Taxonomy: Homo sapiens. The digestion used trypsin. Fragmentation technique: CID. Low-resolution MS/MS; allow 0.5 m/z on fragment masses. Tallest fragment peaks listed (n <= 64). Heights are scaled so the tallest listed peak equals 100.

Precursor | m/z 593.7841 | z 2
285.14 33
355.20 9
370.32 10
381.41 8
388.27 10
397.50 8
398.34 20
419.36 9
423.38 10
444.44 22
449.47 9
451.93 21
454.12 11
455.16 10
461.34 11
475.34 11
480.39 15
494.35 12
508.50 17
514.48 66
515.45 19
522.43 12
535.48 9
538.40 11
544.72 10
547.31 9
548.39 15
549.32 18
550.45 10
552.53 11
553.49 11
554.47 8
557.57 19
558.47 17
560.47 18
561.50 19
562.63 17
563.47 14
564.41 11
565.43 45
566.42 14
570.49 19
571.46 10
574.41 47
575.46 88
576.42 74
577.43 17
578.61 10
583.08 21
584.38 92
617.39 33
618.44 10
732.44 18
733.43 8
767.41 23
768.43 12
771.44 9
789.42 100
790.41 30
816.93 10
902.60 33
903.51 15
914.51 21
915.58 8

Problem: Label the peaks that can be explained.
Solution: 560.47 is y4, 617.39 is y5 +G, 732.44 is y6 +D, 789.42 is y7 +G, 902.60 is y8 +I, 451.93 is y8++, 508.50 is y9++ +I, 565.43 is y10++ +N, 285.14 is b3 +GNI, 398.34 is b4 +I, 570.49 is b6 +GD, 771.44 is y7-H2O, 381.41 is b4-NH3, 370.32 is a4, 584.38 is parent-H2O++, 618.44 is y5 13C, 733.43 is y6 13C, 790.41 is y7 13C, 903.51 is y8 13C

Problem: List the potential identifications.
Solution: GNIIGDGPQC(+57.02)R
Est. probability: 99%

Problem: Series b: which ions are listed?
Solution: b3, b4 and b6.

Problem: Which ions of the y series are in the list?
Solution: y4, y5, y6, y7, y8, y9 and y10.

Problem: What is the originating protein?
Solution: Importin subunit alpha-3 (KPNA4, O00629), residues 182 to 192; number of other genes with the same peptide: 1.